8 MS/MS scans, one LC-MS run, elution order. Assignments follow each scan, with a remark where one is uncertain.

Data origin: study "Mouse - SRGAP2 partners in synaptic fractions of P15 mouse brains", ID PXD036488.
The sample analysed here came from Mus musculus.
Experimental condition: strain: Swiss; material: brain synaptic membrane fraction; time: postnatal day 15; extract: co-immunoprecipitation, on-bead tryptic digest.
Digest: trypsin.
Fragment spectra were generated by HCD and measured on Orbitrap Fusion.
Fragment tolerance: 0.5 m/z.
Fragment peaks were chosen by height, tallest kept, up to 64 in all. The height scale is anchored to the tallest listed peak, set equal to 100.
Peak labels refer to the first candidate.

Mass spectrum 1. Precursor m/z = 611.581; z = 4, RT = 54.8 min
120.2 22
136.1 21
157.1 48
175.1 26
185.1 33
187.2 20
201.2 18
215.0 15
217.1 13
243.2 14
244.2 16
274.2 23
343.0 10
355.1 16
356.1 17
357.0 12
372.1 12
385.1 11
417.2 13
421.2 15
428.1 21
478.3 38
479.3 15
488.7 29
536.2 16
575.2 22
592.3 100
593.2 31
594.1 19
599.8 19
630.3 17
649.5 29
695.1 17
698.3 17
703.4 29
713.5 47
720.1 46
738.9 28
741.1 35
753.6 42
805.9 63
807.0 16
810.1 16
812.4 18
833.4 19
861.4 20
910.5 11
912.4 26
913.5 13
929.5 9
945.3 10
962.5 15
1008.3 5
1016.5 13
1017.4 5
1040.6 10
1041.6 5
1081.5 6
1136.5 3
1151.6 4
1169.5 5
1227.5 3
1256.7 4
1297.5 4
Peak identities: 157.1 is a(2) or y(1)-H2O, 175.1 is y(1), 185.1 is b(2), 244.2 is a(3), 274.2 is y(2), 417.2 is y(7)++, 421.2 is y(3), 478.3 is y(4), 479.3 is y(4) M+1, 575.2 is y(5)-NH3, 592.3 is y(5), 593.2 is y(5) M+1, 649.5 is b(11)++, 703.4 is y(6)-NH3, 741.1 is b(13)++, 805.9 is b(14)++, 833.4 is y(7), 912.4 is b(8), 913.5 is b(8) M+1, 962.5 is y(8), 1016.5 is y(9)-NH3, 1017.4 is y(9)-NH3 M+1, 1040.6 is b(9), 1041.6 is b(9) M+1, 1151.6 is b(10)-H2O, 1169.5 is b(10), 1256.7 is y(11)-H2O, 1297.5 is b(11)
First choice: ALSQNRELKEQLAELQNGFVR
How sure: 0.99
Elemental formula: C105H175N33O34 | Calculated mass: 2442.2979 Da | Bonds covered: 12 of 20

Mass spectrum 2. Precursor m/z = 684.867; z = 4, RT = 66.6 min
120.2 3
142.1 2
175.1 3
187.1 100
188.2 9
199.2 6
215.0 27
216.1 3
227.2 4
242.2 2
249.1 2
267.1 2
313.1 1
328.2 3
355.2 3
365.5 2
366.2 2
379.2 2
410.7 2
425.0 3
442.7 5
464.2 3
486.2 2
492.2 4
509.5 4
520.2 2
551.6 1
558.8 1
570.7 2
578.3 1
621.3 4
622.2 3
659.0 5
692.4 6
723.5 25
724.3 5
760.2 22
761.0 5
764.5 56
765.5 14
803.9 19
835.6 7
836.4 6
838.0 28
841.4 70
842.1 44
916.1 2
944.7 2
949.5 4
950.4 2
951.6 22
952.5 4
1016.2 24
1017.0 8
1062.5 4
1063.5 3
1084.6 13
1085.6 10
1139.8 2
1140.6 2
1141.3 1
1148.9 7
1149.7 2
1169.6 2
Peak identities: 120.2 is immonium F, 175.1 is y(1), 187.1 is a(2), 215.0 is b(2), 328.2 is b(3), 659.0 is y(11)++, 692.4 is y(6), 723.5 is y(18)+++, 760.2 is y(19)-H2O+++, 764.5 is y(13)++, 803.9 is y(20)+++, 835.6 is b(7), 841.4 is y(21)+++, 949.5 is b(8), 950.4 is b(8) M+1, 951.6 is y(16)++, 1016.2 is y(17)++, 1062.5 is b(9), 1084.6 is y(18)++, 1148.9 is y(19)++
First choice: TIIIQHENIFPNPRELEGPIYSR
How sure: 0.99
Elemental formula: C124H194N34O36 | Calculated mass: 2735.4395 Da | Bonds covered: 12 of 22

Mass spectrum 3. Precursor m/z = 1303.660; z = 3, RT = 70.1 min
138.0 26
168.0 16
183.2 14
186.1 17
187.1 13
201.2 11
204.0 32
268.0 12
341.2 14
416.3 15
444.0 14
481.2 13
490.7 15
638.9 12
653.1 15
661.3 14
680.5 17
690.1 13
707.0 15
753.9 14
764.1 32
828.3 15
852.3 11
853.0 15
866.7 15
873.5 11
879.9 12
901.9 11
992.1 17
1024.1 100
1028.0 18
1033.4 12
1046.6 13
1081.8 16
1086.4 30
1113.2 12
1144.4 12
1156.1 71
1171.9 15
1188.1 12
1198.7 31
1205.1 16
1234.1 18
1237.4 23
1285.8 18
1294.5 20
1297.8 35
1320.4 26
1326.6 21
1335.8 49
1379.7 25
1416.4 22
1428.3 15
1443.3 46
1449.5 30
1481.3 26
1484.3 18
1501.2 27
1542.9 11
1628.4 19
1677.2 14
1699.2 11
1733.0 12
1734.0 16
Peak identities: 183.2 is b(2)-H2O, 201.2 is b(2), 416.3 is a(5), 444.0 is b(5), 481.2 is y(8)++, 638.9 is y(11)++, 661.3 is y(5), 764.1 is y(13)++ or y(22)+++, 873.5 is b(19)-H2O++, 1024.1 is y(19)++, 1086.4 is b(24)++, 1156.1 is y(34)+++, 1198.7 is y(36)+++, 1297.8 is prec-H2O+++, 1326.6 is y(26)-H2O++, 1335.8 is y(26)++, 1443.3 is y(28)++, 1501.2 is y(29)++, 1628.4 is y(32)++
First choice: SLDGAPIGVVDQSPPGEGSVPGPGVISYTTIQDGRRDSK
How sure: 0.90
Elemental formula: C167H270N48O60 | Calculated mass: 3907.9552 Da | Bonds covered: 12 of 38

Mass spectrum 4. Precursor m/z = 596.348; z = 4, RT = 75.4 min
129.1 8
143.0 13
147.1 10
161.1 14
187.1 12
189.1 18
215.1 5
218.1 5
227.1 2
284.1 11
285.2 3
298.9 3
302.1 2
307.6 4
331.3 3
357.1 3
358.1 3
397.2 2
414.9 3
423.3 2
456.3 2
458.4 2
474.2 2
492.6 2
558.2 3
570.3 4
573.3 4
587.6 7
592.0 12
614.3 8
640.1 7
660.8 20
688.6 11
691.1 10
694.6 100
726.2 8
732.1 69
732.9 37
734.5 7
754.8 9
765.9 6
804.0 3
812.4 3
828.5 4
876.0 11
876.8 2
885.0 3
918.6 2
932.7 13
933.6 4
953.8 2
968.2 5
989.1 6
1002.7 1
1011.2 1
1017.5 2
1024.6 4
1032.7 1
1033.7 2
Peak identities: 129.1 is y(1)-H2O, 147.1 is y(1), 161.1 is a(2), 189.1 is b(2), 218.1 is y(2), 284.1 is b(3)-H2O, 302.1 is b(3), 331.3 is y(3), 592.0 is prec-H2O++++, 614.3 is y(6), 660.8 is y(18)+++, 688.6 is y(19)-H2O+++, 691.1 is y(13)++, 694.6 is y(19)+++, 732.1 is y(20)+++, 754.8 is y(14)++, 828.5 is b(15)++, 876.0 is b(16)-H2O++, 885.0 is b(16)++
First choice: STITSREVQTAVRLLLPGELAK
How sure: 0.99
Elemental formula: C104H184N30O33 | Calculated mass: 2381.3642 Da | Bonds covered: 10 of 21

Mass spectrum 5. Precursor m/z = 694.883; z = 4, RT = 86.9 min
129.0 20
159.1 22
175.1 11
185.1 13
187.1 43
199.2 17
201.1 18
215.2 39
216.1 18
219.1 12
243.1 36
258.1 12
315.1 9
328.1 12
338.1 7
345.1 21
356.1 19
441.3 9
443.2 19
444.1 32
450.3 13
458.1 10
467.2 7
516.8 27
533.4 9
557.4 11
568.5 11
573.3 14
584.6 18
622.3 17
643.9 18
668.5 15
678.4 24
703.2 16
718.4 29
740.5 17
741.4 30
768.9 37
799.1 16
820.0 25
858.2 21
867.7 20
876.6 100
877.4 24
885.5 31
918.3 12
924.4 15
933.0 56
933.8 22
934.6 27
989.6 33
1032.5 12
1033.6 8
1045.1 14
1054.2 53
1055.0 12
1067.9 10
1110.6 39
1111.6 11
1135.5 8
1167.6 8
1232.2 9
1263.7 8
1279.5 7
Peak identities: 159.1 is a(2), 175.1 is y(1), 187.1 is b(2), 315.1 is b(3), 444.1 is b(4), 450.3 is y(3), 557.4 is b(5), 568.5 is y(9)++, 678.4 is y(5), 703.2 is y(18)+++, 718.4 is y(12)++, 768.9 is y(13)++, 876.6 is y(15)++, 933.0 is y(16)++, 989.6 is y(17)++, 1054.2 is y(18)++, 1110.6 is y(19)++, 1135.5 is y(9), 1167.6 is y(20)++, 1263.7 is y(10)
First choice: VSQEILELLNTTTAKEQSIVEKFR
How sure: 0.99
Elemental formula: C122H206N32O41 | Calculated mass: 2775.5018 Da | Bonds covered: 15 of 23

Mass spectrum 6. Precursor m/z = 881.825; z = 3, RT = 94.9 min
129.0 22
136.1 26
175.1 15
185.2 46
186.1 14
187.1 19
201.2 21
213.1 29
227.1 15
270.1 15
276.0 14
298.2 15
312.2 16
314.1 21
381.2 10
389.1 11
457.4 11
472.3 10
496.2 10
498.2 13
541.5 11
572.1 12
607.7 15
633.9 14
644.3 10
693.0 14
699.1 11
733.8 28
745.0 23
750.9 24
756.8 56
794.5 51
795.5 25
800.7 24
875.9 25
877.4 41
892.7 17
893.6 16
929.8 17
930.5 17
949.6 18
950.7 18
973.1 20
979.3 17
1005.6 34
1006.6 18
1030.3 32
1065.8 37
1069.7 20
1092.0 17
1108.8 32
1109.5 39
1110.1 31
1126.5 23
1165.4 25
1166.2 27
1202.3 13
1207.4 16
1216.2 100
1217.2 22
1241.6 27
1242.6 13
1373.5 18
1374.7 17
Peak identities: 129.0 is y(1)-H2O, 185.2 is a(2), 187.1 is y(3)++, 213.1 is b(2), 314.1 is b(3), 496.2 is b(5)-H2O, 572.1 is y(10)++, 644.3 is y(5), 800.7 is y(6), 875.9 is prec-H2O+++, 1030.3 is y(18)++, 1065.8 is y(19)++, 1069.7 is b(20)-H2O++, 1109.5 is y(20)++, 1216.2 is y(22)++
First choice: LVTLSATVTELEEDLGTARRDLIK
How sure: 0.90
Elemental formula: C114H199N31O40 | Calculated mass: 2642.4491 Da | Bonds covered: 9 of 23

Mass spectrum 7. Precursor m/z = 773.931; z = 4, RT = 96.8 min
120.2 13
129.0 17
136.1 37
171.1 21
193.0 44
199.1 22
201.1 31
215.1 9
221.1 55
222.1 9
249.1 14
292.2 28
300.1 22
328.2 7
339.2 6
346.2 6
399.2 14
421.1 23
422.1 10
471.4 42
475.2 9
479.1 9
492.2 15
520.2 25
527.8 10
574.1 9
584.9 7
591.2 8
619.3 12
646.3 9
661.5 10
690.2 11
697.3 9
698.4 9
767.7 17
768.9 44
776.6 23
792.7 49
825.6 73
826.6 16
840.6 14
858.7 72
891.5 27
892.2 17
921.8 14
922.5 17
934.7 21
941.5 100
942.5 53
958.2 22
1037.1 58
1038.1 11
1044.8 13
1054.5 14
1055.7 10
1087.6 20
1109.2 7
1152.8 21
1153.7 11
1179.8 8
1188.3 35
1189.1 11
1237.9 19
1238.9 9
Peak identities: 129.0 is y(1)-H2O, 136.1 is immonium Y, 193.0 is a(2), 221.1 is b(2), 292.2 is b(3), 421.1 is b(4), 471.4 is y(9)++, 492.2 is a(5), 520.2 is b(5), 527.8 is y(10)++, 619.3 is b(6), 768.9 is y(21)+++, 792.7 is y(22)+++, 825.6 is y(23)+++ or y(15)++, 858.7 is y(24)+++, 891.5 is y(25)+++, 941.5 is y(9), 942.5 is y(9) M+1, 958.2 is y(27)+++, 1044.8 is y(19)++, 1054.5 is y(10), 1109.2 is y(20)++, 1152.8 is y(21)++, 1188.3 is y(22)++, 1237.9 is y(23)++
First choice: GYAEVVVASENSVHKLLELLPGKVLNGEK
How sure: 0.90
Elemental formula: C139H230N36O43 | Calculated mass: 3091.6918 Da | Bonds covered: 11 of 28

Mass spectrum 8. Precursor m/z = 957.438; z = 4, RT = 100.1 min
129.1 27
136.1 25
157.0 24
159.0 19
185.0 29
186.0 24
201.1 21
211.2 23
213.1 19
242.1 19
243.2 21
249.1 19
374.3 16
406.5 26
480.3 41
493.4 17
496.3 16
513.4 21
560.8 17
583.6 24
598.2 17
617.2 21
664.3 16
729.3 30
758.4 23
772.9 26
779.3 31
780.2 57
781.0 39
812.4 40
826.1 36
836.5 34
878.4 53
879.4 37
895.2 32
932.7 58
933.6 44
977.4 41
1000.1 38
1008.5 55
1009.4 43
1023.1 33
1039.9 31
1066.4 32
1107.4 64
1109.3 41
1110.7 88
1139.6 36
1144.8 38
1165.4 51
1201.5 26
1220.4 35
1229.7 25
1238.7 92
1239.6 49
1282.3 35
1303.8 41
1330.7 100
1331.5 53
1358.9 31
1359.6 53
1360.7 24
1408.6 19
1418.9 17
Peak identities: 129.1 is y(1)-H2O, 159.0 is immonium W, 374.3 is y(3), 583.6 is b(10)++, 598.2 is b(5)-H2O, 617.2 is y(5), 729.3 is b(6), 812.4 is b(7)-H2O, 977.4 is y(8) or b(8), 1066.4 is b(19)++, 1109.3 is b(20)++, 1144.8 is b(21)++, 1165.4 is b(10)
First choice: HLMSFLTM[Oxidation]MGPSPDWNVGLSAEDLCTKECGWVQK
How sure: 0.50
Lower-ranked matches: HLMSFLTMM[Oxidation]GPSPDWNVGLSAEDLCTKECGWVQK, 0.40